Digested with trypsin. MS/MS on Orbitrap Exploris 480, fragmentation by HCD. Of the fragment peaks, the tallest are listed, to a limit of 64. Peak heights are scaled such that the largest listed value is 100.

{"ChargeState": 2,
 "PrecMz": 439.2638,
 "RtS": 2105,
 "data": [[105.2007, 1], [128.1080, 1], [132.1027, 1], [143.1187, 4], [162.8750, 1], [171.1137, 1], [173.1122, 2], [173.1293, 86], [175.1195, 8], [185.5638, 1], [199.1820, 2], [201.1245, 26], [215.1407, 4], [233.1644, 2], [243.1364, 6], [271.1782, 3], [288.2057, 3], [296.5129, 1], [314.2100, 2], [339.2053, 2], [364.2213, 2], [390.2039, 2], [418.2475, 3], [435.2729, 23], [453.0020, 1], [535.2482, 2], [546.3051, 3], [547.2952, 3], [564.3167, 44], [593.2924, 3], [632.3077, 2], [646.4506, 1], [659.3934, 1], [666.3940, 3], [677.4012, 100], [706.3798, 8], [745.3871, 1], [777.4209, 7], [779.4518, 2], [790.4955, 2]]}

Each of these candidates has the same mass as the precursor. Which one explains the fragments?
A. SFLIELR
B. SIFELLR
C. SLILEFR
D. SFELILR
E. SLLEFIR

Choose E, SLLEFIR. Counting the matched b and y ions gives 3 for A, 6 for B, 7 for C, 3 for D and 9 for E.

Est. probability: 99%
Fragment assignments: {"y1": 175.1195, "y2": 288.2057, "y3": 435.2729, "y4": 564.3167, "y5": 677.4012, "y5²⁺": 339.2053, "y6": 790.4955, "b2": 201.1245, "b3": 314.2100, "y2-NH3": 271.1782, "y3-NH3": 418.2475, "y4-H2O": 546.3051, "y4-NH3": 547.2952, "y5-H2O": 659.3934, "a2": 173.1293, "internal-LE-CO": 215.1407, "internal-LE": 243.1364, "internal-LEF": 390.2039}